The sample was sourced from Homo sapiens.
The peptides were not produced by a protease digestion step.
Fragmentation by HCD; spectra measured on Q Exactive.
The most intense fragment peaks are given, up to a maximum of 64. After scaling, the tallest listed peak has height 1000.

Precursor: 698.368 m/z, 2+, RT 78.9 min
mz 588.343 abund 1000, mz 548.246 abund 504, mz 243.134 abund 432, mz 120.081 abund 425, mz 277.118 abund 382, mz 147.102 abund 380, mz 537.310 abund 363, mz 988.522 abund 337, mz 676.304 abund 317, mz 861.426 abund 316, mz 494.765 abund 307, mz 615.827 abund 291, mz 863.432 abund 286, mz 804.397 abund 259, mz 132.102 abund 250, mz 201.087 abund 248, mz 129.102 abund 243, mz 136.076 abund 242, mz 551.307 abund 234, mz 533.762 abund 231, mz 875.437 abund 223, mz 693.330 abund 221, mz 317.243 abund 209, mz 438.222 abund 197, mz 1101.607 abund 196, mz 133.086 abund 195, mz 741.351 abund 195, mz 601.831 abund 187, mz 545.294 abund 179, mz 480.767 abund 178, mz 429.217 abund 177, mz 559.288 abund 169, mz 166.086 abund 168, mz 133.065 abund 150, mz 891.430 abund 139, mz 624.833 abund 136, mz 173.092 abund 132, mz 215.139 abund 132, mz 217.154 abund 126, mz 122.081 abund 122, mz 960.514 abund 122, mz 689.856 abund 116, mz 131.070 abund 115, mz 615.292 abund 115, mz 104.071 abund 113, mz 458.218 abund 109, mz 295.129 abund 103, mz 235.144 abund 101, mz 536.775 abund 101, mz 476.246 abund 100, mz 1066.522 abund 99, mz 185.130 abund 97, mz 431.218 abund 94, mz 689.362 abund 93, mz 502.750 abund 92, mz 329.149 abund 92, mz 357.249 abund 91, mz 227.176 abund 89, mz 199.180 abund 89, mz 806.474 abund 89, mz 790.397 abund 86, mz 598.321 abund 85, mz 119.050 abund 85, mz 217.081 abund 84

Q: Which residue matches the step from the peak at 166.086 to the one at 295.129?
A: The spacing comes out at 129.043. That corresponds to glutamate (E), residue mass 129.043.

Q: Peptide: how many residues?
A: Residues: 11.

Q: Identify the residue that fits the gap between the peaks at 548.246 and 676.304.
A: The interval measures 128.058 and matches glutamine (Q), residue mass 128.059.

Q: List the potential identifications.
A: REFDQKALLEF
Conf.: 99%

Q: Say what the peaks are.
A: 120.081 -> imm F, 166.086 -> y1, 277.118 -> y2-18, 295.129 -> y2, 429.217 -> b7-18^2+, 438.222 -> b7^2+, 494.765 -> b8^2+, 548.246 -> b4, 551.307 -> b9^2+, 615.827 -> b10^2+, 676.304 -> b5, 689.362 -> parent-18^2+, 689.856 -> parent-17^2+, 804.397 -> b6, 875.437 -> b7, 988.522 -> b8, 1101.607 -> b9

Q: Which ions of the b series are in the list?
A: b4, b5, b6, b7, b8, b9 and b10.

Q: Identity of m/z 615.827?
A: m/z 615.827 is assigned as b10^2+, that is, the first 10 residues (REFDQKALLE), charge 2+.

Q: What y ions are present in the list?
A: y1 and y2.